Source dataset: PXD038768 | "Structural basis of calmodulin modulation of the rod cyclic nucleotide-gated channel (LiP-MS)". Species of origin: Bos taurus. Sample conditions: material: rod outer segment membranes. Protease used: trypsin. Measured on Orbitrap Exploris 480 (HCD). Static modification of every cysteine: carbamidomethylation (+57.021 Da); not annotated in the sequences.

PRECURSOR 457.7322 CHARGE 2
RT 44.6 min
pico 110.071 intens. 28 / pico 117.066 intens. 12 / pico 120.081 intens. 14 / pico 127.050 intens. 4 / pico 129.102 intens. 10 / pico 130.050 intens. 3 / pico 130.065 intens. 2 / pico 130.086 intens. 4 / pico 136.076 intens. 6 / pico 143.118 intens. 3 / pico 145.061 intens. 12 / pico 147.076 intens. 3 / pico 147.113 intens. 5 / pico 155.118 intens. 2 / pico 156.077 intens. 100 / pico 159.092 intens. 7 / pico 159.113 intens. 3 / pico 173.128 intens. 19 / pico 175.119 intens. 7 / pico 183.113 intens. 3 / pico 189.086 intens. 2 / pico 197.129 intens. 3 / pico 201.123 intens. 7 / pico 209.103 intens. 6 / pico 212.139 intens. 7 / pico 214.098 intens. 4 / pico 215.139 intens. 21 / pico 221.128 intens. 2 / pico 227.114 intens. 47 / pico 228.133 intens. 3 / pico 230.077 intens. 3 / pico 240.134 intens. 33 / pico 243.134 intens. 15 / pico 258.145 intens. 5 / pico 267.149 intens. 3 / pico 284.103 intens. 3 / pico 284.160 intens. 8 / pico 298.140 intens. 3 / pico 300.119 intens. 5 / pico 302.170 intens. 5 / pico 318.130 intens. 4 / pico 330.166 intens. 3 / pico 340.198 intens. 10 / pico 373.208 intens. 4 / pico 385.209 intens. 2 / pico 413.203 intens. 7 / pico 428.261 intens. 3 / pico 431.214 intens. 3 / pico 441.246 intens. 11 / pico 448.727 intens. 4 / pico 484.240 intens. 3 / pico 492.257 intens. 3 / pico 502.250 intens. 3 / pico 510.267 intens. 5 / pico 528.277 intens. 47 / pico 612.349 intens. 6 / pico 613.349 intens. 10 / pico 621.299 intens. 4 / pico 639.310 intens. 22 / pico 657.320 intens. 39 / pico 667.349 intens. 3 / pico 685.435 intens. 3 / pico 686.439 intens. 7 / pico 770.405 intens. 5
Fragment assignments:
156.077  y1 +H
227.114  y2 +A
340.198  y3 +L
441.246  y4 +T
221.128  y4++
528.277  y5 +S
657.320  y6 +E
770.405  y7 +L
145.061  b2 +GS
258.145  b3 +L
209.103  y2-H2O
510.267  y5-H2O
639.310  y6-H2O
127.050  b2-H2O
240.134  b3-H2O
117.066  a2
448.727  parent-H2O++
173.128  internal SL-CO
183.113  internal SL-H2O
189.086  internal ST
197.129  internal TL-H2O
201.123  internal SL
215.139  internal TL
243.134  internal LE
284.160  internal STL-H2O
300.119  internal EST-H2O
302.170  internal STL
318.130  internal EST
330.166  internal SLE
373.208  internal STLA
431.214  internal LEST
110.071  imm. H
ID: GSLESTLAH [very high, 99%]
Modified residues: none
Formula: C38H63N11O15
Monoisotopic mass: 913.4505 Da
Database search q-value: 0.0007
Source protein: Peripherin-2 (PRPH2, P17810)
Residues: 124-132
Measured neutral mass: 913.450 Da
Termini: one end was not made by the enzyme
Order not shown by the fragments: G1-S2